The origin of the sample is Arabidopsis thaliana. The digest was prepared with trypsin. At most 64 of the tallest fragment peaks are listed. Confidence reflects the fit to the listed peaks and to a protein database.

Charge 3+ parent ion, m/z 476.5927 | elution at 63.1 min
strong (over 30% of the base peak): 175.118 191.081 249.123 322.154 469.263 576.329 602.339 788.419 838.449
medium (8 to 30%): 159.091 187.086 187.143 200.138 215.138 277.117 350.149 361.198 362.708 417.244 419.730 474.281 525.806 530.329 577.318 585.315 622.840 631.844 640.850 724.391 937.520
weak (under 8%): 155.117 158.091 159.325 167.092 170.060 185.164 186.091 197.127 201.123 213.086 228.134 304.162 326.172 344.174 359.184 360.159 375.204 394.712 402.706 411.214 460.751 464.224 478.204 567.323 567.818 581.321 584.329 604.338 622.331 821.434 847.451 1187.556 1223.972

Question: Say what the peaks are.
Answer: y(9)^2 at 576.329, a(2) at 249.123, y(6) at 838.449, y(7)^2 at 469.263, y(1) at 175.118, y(8)^2 at 525.806, y(6)^2 at 419.730, b(2) at 277.117, internal-TL-CO at 187.143, y(10)^2 at 640.850, y(7) at 937.520, y(4) at 530.329, y(10)-H2O^2 at 631.844, internal-TL at 215.138, y(5)^2 at 362.708, y(3) at 417.244, y(9)-NH3^2 at 567.818, y(7)-NH3^2 at 460.751, y(2) at 304.162, y(6)-NH3^2 at 411.214, y(9)-H2O^2 at 567.323, internal-TL-H2O at 197.127, y(1)-NH3 at 158.091

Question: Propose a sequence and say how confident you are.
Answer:
- FETLVNH[Carbamidomethyl]LIER: 90%